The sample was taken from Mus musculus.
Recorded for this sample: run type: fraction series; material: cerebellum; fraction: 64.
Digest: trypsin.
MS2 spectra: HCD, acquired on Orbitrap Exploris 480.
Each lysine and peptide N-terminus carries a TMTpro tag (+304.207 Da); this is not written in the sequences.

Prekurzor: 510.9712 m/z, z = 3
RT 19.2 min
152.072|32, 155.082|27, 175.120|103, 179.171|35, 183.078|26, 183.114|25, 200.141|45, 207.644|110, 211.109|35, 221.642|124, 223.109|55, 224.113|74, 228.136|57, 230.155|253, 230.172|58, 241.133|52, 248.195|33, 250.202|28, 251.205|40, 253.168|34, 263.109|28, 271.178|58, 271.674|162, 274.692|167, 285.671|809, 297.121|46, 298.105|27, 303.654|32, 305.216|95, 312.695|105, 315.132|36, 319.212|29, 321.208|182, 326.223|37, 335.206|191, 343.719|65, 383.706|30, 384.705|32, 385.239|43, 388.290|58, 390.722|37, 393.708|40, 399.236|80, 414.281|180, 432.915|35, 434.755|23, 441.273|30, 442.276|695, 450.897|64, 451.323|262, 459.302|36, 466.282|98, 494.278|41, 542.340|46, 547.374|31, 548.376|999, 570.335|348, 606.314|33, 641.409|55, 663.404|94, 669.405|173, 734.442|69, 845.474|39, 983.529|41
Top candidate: HQVQADPK, 99%
Modifications: only the fixed ones; Cleavages seen: 7 of 7; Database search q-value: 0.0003; From protein: RUS family member 1 (Rusf1, Q91W34); Position in protein: 404-411; Neutral mass: 1529.892 Da
Ion assignments: 548.38 -> y2 | 285.67 -> b2++ | 442.28 -> b1 | 570.34 -> b2 | 451.32 -> y1 | 335.21 -> b3++ | 414.28 -> a1 | 669.41 -> b3 | 274.69 -> y2++ | 221.64 -> b1++ | 305.22 -> tag ion | 663.40 -> y3 | 399.24 -> b4++ | 734.44 -> y4 | 228.14 -> QV internal | 641.41 -> a3 | 542.34 -> a2 | 200.14 -> QV-CO internal | 983.53 -> b6 | 845.47 -> y5-NH3 | 390.72 -> b4-NH3++ | 315.13 -> QAD internal | 434.76 -> b5++